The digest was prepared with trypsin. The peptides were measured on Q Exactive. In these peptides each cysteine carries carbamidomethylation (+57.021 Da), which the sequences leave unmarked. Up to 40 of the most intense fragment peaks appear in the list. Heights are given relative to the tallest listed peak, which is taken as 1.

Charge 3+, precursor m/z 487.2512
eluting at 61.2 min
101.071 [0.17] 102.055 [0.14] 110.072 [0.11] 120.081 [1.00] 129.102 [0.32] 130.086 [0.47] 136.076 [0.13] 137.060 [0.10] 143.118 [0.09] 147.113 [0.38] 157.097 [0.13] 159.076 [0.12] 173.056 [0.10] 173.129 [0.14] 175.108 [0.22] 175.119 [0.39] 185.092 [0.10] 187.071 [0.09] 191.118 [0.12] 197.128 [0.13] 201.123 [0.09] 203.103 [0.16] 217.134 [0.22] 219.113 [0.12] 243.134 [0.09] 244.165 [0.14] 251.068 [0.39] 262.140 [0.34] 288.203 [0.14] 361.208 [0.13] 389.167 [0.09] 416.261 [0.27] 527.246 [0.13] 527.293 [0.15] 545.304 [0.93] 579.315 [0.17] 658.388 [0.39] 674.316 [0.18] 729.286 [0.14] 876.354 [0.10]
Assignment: TTGELGDQIEQLR
Reliability: almost certain, 99%
PTMs: none
Calculated mass: 1458.7314 Da
Order not shown by the fragments: G3-E4, L5-Q8
What each peak is: 101.07: Imm-Q, 102.06: Imm-E, 175.11: a2, 175.12: y1, 185.09: b2-H2O, 203.10: b2, 288.20: y2, 389.17: b4, 416.26: y3, 527.29: y4-H2O, 545.30: y4, 658.39: y5